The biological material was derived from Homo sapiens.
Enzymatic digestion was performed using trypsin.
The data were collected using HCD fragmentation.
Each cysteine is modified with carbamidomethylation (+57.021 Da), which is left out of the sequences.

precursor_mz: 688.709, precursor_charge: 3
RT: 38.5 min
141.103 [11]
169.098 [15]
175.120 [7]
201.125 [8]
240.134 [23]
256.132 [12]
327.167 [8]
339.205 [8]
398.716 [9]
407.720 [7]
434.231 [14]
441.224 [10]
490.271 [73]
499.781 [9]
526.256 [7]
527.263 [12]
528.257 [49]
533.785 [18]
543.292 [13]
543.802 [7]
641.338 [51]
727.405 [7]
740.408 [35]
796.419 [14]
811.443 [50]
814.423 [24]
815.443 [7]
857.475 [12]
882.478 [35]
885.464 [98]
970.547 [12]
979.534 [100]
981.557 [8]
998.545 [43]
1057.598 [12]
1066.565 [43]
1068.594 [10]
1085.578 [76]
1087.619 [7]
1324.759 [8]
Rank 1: [+42.0106]-RAVLMGGSALSPAAVISHER [99%]
Chemical formula: C88H150N28O27S | Calculated mass: 2063.0946 Da | Protein match: Thyroglobulin (TG, P01266) | Neutral mass: 2063.105 Da | Stretches of unproven order: R1-G7, H18-E19
Peak assignments: 979.534 is y9, 885.464 is b9, 1085.578 is b11, 490.271 is y9++, 641.338 is y5, 811.443 is y7, 528.257 is y4, 1066.565 is y10, 998.545 is b10, 740.408 is y6, 882.478 is y8, 814.423 is b8, 240.134 is PAA internal, 533.785 is y10++, 169.098 is PA internal, 434.231 is b9-H2O++, 796.419 is b8-H2O, 543.292 is b11++, 970.547 is a10, 256.132 is SPA internal, 141.103 is PA-CO internal, 441.224 is y3, 499.781 is b10++, 398.716 is b8-H2O++, 339.205 is PAAV internal, 201.125 is LS internal, 327.167 is SPAA internal, 407.720 is b8++, 175.120 is y1, 727.405 is b7